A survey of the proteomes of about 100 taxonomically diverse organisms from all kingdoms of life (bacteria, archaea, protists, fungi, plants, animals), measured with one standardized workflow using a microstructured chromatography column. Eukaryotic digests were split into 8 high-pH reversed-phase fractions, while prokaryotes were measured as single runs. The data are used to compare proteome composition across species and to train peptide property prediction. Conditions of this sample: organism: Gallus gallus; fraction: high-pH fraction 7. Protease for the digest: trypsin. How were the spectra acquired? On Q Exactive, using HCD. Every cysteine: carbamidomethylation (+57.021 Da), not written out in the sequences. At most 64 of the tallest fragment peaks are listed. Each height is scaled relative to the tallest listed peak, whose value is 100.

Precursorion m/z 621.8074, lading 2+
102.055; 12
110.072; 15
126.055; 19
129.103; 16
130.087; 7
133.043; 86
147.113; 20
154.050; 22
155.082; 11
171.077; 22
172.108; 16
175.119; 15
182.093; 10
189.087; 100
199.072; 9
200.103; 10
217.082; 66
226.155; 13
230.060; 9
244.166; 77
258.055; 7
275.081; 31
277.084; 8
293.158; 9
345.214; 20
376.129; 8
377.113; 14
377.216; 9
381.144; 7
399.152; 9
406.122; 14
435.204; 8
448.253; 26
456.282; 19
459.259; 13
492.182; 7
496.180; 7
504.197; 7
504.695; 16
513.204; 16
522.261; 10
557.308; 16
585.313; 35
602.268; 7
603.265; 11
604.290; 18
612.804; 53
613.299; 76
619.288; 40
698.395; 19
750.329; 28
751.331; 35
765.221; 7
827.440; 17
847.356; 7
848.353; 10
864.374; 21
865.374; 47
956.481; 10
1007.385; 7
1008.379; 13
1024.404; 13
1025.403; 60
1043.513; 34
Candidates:
  QASEELHATTR (prob. 99%)
PTMs: none | Calculated monoisotopic mass: 1241.6000 Da | Backbone bonds with an ion: 8 of 10 | Protein match: Marker of proliferation Ki-67 (MKI67, A0A8V0XI12) | Location: 1720-1730 | Protein's organism: Gallus gallus | Neutral mass: 1241.600 Da
Peak annotations:
- 175.119: y1
- 377.216: y3
- 448.253: y4
- 585.313: y5
- 293.158: y5²⁺
- 698.395: y6
- 827.440: y7
- 956.481: y8
- 1043.513: y9
- 522.261: y9²⁺
- 200.103: b2
- 182.093: b2-H2O
- 399.152: b4-NH3
- 172.108: a2
- 612.804: precursor-H2O²⁺
- 613.299: precursor-NH3²⁺
- 102.055: Imm-E
- 110.072: Imm-H